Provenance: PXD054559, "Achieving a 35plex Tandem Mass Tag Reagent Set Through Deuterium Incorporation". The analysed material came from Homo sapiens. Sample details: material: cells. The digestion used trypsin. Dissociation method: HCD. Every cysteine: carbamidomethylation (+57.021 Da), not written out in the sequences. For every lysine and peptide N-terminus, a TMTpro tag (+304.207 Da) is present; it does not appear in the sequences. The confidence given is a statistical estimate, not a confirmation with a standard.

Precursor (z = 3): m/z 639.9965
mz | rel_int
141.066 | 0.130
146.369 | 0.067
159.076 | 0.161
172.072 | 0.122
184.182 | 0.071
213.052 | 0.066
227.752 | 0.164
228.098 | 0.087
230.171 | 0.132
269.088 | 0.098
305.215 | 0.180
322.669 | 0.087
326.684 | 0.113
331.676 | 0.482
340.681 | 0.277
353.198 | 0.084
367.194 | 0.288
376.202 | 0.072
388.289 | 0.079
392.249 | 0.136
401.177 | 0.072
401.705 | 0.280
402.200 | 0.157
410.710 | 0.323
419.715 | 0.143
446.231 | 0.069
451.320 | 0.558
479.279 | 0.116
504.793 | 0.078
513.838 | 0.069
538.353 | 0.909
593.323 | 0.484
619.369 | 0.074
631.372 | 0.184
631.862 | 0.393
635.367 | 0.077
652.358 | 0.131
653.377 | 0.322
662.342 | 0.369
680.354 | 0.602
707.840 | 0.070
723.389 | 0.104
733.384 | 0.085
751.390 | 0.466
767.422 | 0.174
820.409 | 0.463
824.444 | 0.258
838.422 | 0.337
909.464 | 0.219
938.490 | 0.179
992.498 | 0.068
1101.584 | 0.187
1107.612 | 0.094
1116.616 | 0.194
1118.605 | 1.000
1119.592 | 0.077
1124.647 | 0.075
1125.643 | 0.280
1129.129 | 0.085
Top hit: SSNSASAANGNDSK (0.99)
Chemical formula: C64[13C]14H130N20[15N]4O31
Precursor mass error: -0.4 ppm
Bonds covered: 13 of 13
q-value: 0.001
Source protein: Polypyrimidine tract-binding protein 1 (PTBP1, P26599)
Precursor neutral mass: 1916.968 Da
Specificity: one end was not made by the enzyme
Order not shown by the fragments: none
Fragment ions:
538.35 y2
680.35 b4
451.32 y1
593.32 b3
751.39 b5
820.41 b6-H2O
662.34 b4-H2O
838.42 b6
653.38 y3
824.44 y5
909.46 b7
305.22 intact tag
938.49 y6
767.42 y4
159.08 internal SA
392.25 b1
652.36 a4
141.07 internal SA-H2O
172.07 internal NG
479.28 b2
733.38 b5-H2O
635.37 y3-H2O
992.50 y7-NH3